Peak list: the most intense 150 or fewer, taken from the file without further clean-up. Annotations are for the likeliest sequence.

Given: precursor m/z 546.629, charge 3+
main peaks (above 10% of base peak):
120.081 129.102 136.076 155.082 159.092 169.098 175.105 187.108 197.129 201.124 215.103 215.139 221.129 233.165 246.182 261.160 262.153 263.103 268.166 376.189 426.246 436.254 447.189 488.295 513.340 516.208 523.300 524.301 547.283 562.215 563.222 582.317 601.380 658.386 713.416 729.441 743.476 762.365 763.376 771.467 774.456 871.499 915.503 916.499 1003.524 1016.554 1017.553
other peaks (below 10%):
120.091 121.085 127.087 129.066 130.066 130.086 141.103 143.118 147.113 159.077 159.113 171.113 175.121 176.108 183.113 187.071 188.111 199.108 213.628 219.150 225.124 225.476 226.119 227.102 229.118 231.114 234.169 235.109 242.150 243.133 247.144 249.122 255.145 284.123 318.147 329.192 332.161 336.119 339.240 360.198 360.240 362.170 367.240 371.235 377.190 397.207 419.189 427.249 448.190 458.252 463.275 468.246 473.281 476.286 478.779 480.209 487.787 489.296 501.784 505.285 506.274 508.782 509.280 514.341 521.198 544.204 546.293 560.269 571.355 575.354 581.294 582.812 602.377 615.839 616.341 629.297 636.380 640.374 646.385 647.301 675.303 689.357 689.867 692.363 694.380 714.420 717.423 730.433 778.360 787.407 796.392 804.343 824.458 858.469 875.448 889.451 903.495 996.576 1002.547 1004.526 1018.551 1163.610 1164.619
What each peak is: 147.113 y1, 360.240 y3, 488.295 y5, 601.380 y6, 729.441 y7, 858.469 y8, 915.503 y9, 458.252 y9(2+), 1016.554 y10, 508.782 y10(2+), 1163.610 y11, 582.317 y11(2+), 689.357 y13(2+), 261.160 b2, 376.189 b3, 129.102 y1-H2O, 130.086 y1-NH3, 233.165 a2, 242.150 int IGA, 362.170 int FDV, 120.081 imm. F, 121.085 imm. F iso1, 234.169 a2 iso1, 377.190 b3 iso1, 489.296 y5 iso1, 509.280 y10(2+) iso1, 916.499 y9 iso1, 1017.553 y10 iso1, 1018.551 y10 iso2, 1164.619 y11 iso1
Top candidate: LFDVFTGEQIGAGRK - secure
Elemental formula: C74H116N20O22
Share of listed intensity explained: 30%
Bond coverage: 11 of 14
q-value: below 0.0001
Order not shown by the fragments: L1-F2, G11-A12, G13-R14
Likely interfering peptide: KLDFEEIQIPPGPR [z=3] - 329.192 y3, 426.246 y4, 523.300 y5, 636.380 y6, 762.365 b6, 875.448 b7

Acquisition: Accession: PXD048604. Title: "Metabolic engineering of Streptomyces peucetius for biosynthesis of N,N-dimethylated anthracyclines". Source species: Streptomyces peucetius subsp. caesius. The protease used was trypsin. Run on Q Exactive HF, fragmented with HCD.